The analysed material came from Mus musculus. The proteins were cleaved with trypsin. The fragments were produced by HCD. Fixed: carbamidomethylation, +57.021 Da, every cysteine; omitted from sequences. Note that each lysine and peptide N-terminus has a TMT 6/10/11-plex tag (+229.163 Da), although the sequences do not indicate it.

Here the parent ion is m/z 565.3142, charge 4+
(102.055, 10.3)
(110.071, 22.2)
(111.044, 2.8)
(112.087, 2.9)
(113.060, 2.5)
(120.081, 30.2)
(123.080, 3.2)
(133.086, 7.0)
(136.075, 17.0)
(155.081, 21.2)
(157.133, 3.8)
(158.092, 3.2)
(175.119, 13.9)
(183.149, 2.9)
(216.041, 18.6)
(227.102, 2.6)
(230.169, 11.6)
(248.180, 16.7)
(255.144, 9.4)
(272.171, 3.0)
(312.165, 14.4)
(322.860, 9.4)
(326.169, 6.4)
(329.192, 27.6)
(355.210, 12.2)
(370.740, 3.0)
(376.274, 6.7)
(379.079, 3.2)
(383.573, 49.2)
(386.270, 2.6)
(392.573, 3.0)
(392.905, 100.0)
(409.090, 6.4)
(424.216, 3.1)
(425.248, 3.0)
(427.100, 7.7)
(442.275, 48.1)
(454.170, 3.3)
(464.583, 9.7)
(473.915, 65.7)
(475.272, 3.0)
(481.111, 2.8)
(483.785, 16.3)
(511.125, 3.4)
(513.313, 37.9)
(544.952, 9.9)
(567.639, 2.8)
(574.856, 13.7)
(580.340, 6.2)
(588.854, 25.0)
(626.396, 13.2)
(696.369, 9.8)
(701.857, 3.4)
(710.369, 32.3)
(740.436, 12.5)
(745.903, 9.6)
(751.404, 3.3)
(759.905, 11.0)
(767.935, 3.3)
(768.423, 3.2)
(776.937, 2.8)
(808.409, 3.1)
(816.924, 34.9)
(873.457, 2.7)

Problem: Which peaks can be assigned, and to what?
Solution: 175.119 y1 +R; 272.171 y2 +P; 329.192 y3 +G; 442.275 y4 +L; 513.313 y5 +A; 626.396 y6 +L; 740.436 y7 +N; 386.270 b1 +R; 370.740 b4++ +PTR; 483.785 b6++ +PE; 322.860 b6+++; 355.210 b7+++ +P; 588.854 b8++ +L; 392.905 b8+++; 710.369 b9++ +Y(+79.97); 473.915 b9+++; 759.905 b10++ +V; 816.924 b11++ +N; 544.952 b11+++; 873.457 b12++ +L; 158.092 y1-NH3; 255.144 y2-NH3; 312.165 y3-NH3; 425.248 y4-NH3; 475.272 b6-NH3++; 580.340 b8-NH3++; 701.857 b9-NH3++; 808.409 b11-NH3++; 155.081 int GP; 227.102 int PE; 454.170 int PLY(+79.97); 102.055 imm E; 112.087 imm R-NH3; 136.075 imm Y; 216.041 imm Y(ph); 230.169 whole tag

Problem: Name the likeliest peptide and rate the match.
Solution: RPTRPEPLY(+79.97)VNLALGPR 99%